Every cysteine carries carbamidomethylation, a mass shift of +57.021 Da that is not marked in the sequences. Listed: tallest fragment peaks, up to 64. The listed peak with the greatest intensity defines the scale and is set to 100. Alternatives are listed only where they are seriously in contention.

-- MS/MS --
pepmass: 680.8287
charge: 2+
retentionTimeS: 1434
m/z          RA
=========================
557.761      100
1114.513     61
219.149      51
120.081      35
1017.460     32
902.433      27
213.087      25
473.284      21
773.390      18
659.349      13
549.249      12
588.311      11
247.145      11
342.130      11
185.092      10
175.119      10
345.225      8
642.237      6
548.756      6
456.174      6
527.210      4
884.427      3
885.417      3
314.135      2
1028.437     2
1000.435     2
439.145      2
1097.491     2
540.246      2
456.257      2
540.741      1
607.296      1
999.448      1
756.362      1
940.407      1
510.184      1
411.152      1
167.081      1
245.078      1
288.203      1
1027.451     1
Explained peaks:
m/z 175.119: y1
m/z 288.203: y2
m/z 345.225: y3
m/z 473.284: y4
m/z 588.311: y5
m/z 659.349: y6
m/z 773.390: y7
m/z 902.433: y8
m/z 1017.460: y9
m/z 1114.513: y10
m/z 557.761: y10 2+
m/z 607.296: y11 2+
m/z 247.145: b2
m/z 456.257: y4-NH3
m/z 756.362: y7-NH3
m/z 884.427: y8-H2O
m/z 999.448: y9-H2O
m/z 1000.435: y9-NH3
m/z 1097.491: y10-NH3
m/z 548.756: y10-H2O 2+
m/z 549.249: y10-NH3 2+
m/z 219.149: a2
m/z 185.092: internal PD-CO
m/z 213.087: internal PD
m/z 245.078: internal DE
m/z 342.130: internal PDE
m/z 456.174: internal PDEN
m/z 527.210: internal PDENA
m/z 642.237: internal PDENAD
m/z 120.081: immonium F
m/z 885.417: y8-H2O iso1
First choice: FVPDENADQGIR
Assignment confidence: very high
Mods: none
Formula: C58H89N17O21
Theoretical neutral mass: 1359.6419 Da
Error: +0.7 ppm
Explained intensity: 97%
Measured neutral mass: 1359.643 Da
Residues the ladder does not order: none

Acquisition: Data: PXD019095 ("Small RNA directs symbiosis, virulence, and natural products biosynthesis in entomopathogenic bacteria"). The biological source of the sample is Photorhabdus laumondii. Digested with trypsin. Instrument for these spectra: Q Exactive.